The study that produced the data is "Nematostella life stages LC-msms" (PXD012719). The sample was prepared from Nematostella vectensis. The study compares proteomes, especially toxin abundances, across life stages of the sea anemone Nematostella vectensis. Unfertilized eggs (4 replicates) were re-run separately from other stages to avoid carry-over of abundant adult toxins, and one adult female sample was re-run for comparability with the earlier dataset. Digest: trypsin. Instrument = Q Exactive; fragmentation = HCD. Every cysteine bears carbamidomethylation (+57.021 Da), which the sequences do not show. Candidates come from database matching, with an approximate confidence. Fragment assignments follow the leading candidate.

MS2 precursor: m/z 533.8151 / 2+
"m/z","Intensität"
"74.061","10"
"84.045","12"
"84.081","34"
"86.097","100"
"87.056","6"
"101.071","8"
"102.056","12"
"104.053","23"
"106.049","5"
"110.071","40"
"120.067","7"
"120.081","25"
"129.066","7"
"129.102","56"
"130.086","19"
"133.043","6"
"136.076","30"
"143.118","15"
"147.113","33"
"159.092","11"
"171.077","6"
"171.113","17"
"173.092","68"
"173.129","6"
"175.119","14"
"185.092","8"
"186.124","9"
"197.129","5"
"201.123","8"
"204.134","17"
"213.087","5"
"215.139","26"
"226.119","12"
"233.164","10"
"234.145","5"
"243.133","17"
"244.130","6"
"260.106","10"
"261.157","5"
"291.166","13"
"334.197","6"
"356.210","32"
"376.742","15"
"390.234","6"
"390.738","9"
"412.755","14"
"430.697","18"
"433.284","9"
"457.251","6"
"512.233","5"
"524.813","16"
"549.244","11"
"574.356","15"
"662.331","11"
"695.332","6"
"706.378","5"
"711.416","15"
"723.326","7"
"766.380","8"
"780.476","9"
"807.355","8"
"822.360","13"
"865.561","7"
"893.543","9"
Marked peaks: 84.045: immonium E-H2O | 84.081: immonium K-NH3 | 86.097: immonium L/I | 102.056: a1 | 110.071: immonium H | 129.102: y1-H2O | 130.086: y1-NH3 | 147.113: y1 | 186.124: y2-H2O | 204.134: y2 | 215.139: a2 | 226.119: int VSG-H2O | 243.133: b2 | 244.130: int VSG | 291.166: y3 | 356.210: y7^2+ | 390.234: y4 | 412.755: y8^2+ | 524.813: p-H2O^2+ | 574.356: y6 | 711.416: y7
Peptide call: EIIHAIVSGK
Match confidence: 0.99
Also possible: n/a
Modified residues: none | Share of listed intensity explained: 51% | Backbone bonds with an ion: 7 of 9 | Protein match: Uncharacterized protein (NEMVEDRAFT_v1g246737, A7SQB5) | Order taken from the database: E1-I2, A5-I6